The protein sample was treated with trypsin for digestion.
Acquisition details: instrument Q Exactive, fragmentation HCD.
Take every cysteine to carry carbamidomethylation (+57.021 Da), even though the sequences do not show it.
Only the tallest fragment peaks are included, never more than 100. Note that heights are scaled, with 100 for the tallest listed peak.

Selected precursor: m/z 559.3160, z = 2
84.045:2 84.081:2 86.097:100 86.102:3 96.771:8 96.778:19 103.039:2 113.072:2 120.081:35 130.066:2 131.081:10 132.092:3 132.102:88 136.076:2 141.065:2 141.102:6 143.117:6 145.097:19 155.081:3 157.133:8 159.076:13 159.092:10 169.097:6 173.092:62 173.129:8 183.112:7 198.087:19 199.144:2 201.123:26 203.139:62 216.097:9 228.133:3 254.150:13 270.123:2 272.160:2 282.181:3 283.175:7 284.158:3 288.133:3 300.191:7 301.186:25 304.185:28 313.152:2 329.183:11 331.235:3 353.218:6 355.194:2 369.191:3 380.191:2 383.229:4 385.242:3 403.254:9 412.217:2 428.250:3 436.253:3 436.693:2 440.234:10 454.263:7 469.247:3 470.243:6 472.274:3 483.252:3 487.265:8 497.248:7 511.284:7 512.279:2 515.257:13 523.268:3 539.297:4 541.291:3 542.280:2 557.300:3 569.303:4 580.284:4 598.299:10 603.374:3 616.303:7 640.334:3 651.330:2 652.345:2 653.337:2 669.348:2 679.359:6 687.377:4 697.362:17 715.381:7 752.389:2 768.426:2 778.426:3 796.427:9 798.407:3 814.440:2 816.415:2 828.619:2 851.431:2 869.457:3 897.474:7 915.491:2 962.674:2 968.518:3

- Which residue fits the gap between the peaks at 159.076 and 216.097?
  gap=57.021; residue=glycine (G); residue mass=57.021

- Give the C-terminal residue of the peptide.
  Leucine or isoleucine (L/I).

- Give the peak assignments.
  {"y1": 132.102, "y2": 203.139, "y3": 304.185, "y4": 403.254, "y6": 603.374, "b2": 159.076, "b3": 216.097, "b4": 329.183, "b5": 515.257, "b6": 616.303, "b7": 715.381, "b8": 814.440, "b9": 915.491, "y4-H2O": 385.242, "b2-H2O": 141.065, "b3-H2O": 198.087, "b5-H2O": 497.248, "b6-H2O": 598.299, "b7-H2O": 697.362, "b8-H2O": 796.427, "b9-H2O": 897.474, "b10-H2O": 968.518, "a2": 131.081, "a4": 301.186, "a5": 487.265, "a7": 687.377, "internal-TA-CO": 145.097, "internal-TA-H2O": 155.081, "internal-TA": 173.092, "internal-TV-CO": 173.129, "internal-TV-H2O": 183.112, "internal-VV": 199.144, "internal-TV": 201.123, "internal-TGL-H2O": 254.150, "internal-WT-H2O": 270.123, "internal-TGL": 272.160, "internal-TVV-H2O": 282.181, "internal-WT": 288.133, "internal-TVV": 300.191, "immonium L/I": 86.097, "immonium W": 159.092}

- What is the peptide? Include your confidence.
  1. GTGLWTVVTAL: very strong

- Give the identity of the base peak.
  m/z 86.097 corresponds to immonium L/I, i.e. the immonium ion of leucine or isoleucine.

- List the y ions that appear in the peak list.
  y1, y2, y3, y4 and y6.

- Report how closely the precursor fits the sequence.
  The m/z calculates to 559.3162, so the error is -0.4 ppm.

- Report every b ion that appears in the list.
  b2, b3, b4, b5, b6, b7, b8 and b9.